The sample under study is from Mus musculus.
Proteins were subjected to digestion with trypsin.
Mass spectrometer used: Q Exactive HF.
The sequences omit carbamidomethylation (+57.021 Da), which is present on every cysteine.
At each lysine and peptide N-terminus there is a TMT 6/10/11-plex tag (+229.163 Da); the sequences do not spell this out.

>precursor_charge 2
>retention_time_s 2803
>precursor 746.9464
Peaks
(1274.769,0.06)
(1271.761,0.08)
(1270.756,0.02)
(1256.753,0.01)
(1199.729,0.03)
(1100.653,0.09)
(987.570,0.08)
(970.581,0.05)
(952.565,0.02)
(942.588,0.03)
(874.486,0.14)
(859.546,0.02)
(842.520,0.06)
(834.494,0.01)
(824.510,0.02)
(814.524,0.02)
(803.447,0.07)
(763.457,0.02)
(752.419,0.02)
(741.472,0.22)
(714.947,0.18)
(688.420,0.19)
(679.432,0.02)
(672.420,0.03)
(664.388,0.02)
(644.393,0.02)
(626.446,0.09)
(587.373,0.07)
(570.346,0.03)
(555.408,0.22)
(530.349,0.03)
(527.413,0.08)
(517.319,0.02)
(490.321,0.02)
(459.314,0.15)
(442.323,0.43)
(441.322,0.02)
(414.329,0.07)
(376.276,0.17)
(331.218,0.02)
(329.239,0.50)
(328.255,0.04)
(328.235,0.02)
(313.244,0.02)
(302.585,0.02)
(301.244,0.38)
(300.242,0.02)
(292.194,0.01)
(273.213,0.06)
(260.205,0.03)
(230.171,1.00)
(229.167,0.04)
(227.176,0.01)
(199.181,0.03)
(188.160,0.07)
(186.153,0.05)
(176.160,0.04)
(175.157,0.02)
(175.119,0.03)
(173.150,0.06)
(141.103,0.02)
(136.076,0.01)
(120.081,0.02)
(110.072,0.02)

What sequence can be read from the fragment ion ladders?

The precursor at m/z 746.9464, charge 2+, has a neutral mass of 1491.878 Da.

b series, N-terminal end first, starting from the mass of a proton (1.007):
b1 329.239: +328.232 = V with the terminal +229.16
b2 442.323: +113.084 = L/I
b3 555.408: +113.085 = L/I
b4 626.446: +71.038 = A
b5 741.472: +115.026 = D
b6 842.520: +101.048 = T
b7 970.581: +128.061 = Q
Interval from the last b ion to the full peptide (MH+ less H2O): 504.29 = possibly K(+229.16) + M(+15.99)

Reading, N- to C-terminus: VLLADTQ[gap 504.29] (unresolved stretches are given as masses). I and L are not distinguished.

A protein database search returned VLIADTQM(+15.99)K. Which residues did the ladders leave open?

504.29 Da is M(+15.99)K(+229.16), whose residues add up to 504.293.
Calculated mass 1491.874 Da; observed 1491.878 Da.

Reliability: 0.99
Marked peaks: 199.181 internal LI-CO, 227.176 internal LI, 230.171 intact tag, 301.244 a1, 329.239 b1, 376.276 y1, 414.329 a2, 442.323 b2, 459.314 y2-CH4SO, 527.413 a3, 555.408 b3, 587.373 y3-CH4SO, 626.446 b4, 688.420 y4-CH4SO, 714.947 parent-CH4SO²⁺, 741.472 b5, 752.419 y4, 803.447 y5-CH4SO, 814.524 a6, 824.510 b6-H2O, 842.520 b6, 874.486 y6-CH4SO, 942.588 a7, 952.565 b7-H2O, 970.581 b7, 987.570 y7-CH4SO, 1100.653 y8-CH4SO